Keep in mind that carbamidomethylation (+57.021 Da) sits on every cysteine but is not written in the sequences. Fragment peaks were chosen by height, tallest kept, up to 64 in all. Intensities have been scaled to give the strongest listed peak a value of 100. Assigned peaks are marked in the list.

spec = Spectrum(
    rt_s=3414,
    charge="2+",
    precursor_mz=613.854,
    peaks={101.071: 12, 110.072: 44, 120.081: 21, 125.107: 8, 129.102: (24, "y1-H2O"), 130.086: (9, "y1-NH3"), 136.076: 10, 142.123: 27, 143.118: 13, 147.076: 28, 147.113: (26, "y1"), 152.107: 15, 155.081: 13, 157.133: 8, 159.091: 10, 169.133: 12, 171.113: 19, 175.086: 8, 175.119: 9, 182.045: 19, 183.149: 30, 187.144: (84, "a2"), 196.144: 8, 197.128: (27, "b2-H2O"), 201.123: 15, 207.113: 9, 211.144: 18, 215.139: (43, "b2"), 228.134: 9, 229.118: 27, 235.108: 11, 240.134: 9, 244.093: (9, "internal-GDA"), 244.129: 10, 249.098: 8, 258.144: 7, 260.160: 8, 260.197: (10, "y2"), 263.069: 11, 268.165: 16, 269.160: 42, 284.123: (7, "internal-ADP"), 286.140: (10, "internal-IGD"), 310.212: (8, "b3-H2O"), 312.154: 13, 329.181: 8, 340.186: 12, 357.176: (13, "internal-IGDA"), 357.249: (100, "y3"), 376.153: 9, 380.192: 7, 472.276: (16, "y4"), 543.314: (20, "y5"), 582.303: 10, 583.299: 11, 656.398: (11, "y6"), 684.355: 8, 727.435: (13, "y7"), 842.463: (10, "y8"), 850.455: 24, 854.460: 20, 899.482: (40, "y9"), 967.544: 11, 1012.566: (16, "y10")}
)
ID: LTIGDAIADPLK (99%)
Modifications: none; Elemental formula: C55H95N13O18; Intensity explained: 43%; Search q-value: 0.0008; Precursor neutral mass: 1225.693 Da; Residues the ladder does not order: L1-T2

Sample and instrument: In terms of species, the sample is from Synechococcus elongatus PCC 7942 = FACHB-805. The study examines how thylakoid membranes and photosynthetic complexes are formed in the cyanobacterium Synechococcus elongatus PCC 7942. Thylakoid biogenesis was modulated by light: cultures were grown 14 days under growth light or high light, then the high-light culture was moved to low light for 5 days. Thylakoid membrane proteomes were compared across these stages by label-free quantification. Experimental condition: strain: PCC 7942; material: isolated thylakoid membranes; genotype: wild type; medium: BG11; treatment: growth light (40 µmol photons m-2 s-1); time: 14 days. Digest: trypsin. Which instrument? Q Exactive.